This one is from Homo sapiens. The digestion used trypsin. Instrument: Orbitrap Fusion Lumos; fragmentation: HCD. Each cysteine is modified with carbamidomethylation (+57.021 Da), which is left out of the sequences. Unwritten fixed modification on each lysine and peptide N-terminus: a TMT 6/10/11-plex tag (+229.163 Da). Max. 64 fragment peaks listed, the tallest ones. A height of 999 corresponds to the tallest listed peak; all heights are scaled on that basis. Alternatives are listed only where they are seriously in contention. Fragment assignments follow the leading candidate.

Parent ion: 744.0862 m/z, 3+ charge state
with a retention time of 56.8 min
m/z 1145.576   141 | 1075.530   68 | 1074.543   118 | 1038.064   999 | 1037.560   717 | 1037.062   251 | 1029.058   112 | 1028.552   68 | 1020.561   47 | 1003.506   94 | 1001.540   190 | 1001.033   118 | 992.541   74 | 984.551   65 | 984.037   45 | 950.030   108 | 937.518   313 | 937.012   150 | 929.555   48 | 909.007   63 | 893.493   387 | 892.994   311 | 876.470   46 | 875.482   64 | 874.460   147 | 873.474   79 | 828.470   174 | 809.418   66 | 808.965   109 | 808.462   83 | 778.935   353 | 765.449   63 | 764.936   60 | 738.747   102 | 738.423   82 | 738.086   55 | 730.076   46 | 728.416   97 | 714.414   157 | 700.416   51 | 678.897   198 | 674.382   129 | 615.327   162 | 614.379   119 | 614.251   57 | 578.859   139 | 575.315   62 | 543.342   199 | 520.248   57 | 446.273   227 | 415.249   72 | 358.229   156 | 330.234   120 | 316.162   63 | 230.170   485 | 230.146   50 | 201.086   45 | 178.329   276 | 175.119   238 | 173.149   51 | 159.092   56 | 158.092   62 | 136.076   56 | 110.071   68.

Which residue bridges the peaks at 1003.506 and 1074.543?
A difference of 71.037 is observed; it matches alanine (A), residue mass 71.037.

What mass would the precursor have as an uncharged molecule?
The calculation (m/z − 1.00728) × 3 returns 2229.237 Da.

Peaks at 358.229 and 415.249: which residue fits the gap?
Spacing 57.020 -> glycine (G), residue mass 57.021.

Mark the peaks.
y1 +R = 175.119, y4 +LSA = 446.273, y5 +E = 575.315, y6 +V = 674.382, y8 +AE = 874.460, y9 +E = 1003.506, y10 +A = 1074.543, y11 +A = 1145.576, y13 2+ +LK = 808.462, y16 2+ +GAE = 937.012, b1 +Q = 358.229, b2 +G = 415.249, b4 +AE = 615.327, b5 +L = 728.416, b6 2+ +K = 543.342, b7 2+ +A = 578.859, b8 2+ +A = 614.379, b9 2+ +E = 678.897, b10 2+ +A = 714.414, b11 2+ +E = 778.935, b12 2+ +V = 828.470, b13 2+ +E = 892.994, y1-NH3 = 158.092, y3-NH3 = 316.162, b15-H2O 2+ = 984.037, a1 = 330.234, a5 = 700.416, precursor-H2O 3+ = 738.086, internal AE = 201.086, tag ion = 230.170, precursor-H2O 3+ M+1 = 738.423, y13 2+ M+1 = 808.965, b13 2+ M+1 = 893.493, y16 2+ M+1 = 937.518

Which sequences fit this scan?
QGAELKAAEAEVELSAR
Certainty: confident

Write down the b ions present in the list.
b1, b2, b4, b5, b6, b7, b8, b9, b10, b11, b12 and b13.